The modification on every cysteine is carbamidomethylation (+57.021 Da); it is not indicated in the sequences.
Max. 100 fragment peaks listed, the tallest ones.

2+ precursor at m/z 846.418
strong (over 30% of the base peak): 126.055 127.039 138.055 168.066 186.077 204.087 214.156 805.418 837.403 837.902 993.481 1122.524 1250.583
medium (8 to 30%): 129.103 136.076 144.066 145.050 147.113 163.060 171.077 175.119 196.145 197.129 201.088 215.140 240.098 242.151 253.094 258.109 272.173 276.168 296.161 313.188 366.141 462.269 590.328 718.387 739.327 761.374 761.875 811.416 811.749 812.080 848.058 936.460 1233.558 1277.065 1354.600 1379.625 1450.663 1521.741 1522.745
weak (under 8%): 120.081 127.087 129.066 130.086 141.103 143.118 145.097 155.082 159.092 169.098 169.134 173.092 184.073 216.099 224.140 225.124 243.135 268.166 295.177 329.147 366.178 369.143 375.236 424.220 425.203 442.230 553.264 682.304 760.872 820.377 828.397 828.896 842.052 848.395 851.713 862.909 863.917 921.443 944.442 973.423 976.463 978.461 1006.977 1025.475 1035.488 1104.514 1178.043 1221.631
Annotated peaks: y1 at 175.119; y2 at 276.168; y3 at 375.236; y4 at 462.269; y5 at 590.328; y6 at 718.387; y7 at 805.418; y8 at 936.460; y9 at 993.481; y10 at 1122.524; y11 at 1250.583; y12 at 1379.625; y13 at 1450.663; b2 at 242.151; b3 at 313.188; b4 at 442.230; y9-NH3 at 976.463; y10-H2O at 1104.514; y11-NH3 at 1233.558; b2-H2O at 224.140; b2-NH3 at 225.124; b3-H2O at 295.177; b3-NH3 at 296.161; b4-H2O at 424.220; b4-NH3 at 425.203; b5-NH3 at 553.264; b6-NH3 at 682.304; b7-NH3 at 739.327; a2 at 214.156; precursor-H2O²⁺ at 837.403; int. AEQ at 329.147; precursor-H2O²⁺ M+1 at 837.902
Potential peptides:
* QLAEQEGMSQQSVTR (confidence 0.99)
Mods: none | Explained intensity: 39% | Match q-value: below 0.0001 | Measured neutral mass: 1690.821 Da | Residues the ladder does not order: Q1-L2

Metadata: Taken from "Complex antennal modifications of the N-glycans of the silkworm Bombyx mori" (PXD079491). In terms of species, the sample is from Bombyx mori. Recorded for this sample: extract: HILIC glycopeptide enrichment, trypsin in-solution digest. The proteins underwent trypsin digestion. Note that the data were acquired on Q Exactive HF with HCD fragmentation.